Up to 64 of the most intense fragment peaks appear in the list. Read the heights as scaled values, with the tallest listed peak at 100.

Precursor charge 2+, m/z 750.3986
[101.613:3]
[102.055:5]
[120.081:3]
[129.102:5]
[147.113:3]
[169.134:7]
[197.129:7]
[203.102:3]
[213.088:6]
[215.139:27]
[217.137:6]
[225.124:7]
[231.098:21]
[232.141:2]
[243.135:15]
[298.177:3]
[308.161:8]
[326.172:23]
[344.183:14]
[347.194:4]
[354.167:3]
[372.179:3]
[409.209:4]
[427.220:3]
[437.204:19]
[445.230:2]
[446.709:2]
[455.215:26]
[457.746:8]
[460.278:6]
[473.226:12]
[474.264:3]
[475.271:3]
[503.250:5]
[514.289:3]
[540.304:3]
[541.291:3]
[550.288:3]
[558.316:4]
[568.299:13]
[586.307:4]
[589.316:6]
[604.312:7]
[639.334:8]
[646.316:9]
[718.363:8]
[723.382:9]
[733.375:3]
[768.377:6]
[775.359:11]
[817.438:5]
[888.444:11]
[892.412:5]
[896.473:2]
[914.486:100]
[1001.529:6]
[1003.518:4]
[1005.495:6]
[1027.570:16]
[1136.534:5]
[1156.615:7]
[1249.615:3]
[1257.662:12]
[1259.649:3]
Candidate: ELTELPVEELAEK [99%]
Molecular formula: C66H110N14O25 | Calculated monoisotopic mass: 1498.7767 Da | Mass error: +4.0 ppm | Explained intensity: 71% | Backbone bonds with an ion: 10 of 12 | From protein: Large ribosomal subunit protein uL30 (rpl30, Q6LXD2) | Neutral mass: 1498.783 Da | Order taken from the database: E1-L2, A11-E12
Ions assigned: a1 102.06 | y1-H2O 129.10 | y1 147.11 | PV-CO internal 169.13 | PV internal 197.13 | TE-CO internal 203.10 | TE-H2O internal 213.09 | a2 215.14 | b2-H2O 225.12 | TE internal 231.10 | b2 243.14 | b3-H2O 326.17 | b3 344.18 | y3 347.19 | EEL-H2O internal 354.17 | EEL internal 372.18 | a4 445.23 | b4-H2O 455.22 | y8++ 457.75 | y4 460.28 | b4 473.23 | y9++ 514.29 | a5 558.32 | b5-H2O 568.30 | b5 586.31 | y5 589.32 | PVEELA internal 639.33 | y6 718.36 | y7 817.44 | y8-H2O 896.47 | y8 914.49 | y9 1027.57 | y10 1156.62 | y11 1257.66
Another precursor seems to contribute: IMPGIHQNGGMIIIEGDIEGR/3 at m/z 750.72, with y2 232.14 | y6 646.32 | y7 775.36 | y8 888.44 | y9 1001.53 | b10 1005.50 | b11 1136.53 | b12 1249.62

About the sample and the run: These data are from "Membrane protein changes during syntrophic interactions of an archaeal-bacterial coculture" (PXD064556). Species in the dataset: Nitratidesulfovibrio vulgaris str. Hildenborough and Methanococcus maripaludis S2. Protease used: trypsin. Note that the data were acquired on Orbitrap Exploris 480 with HCD fragmentation.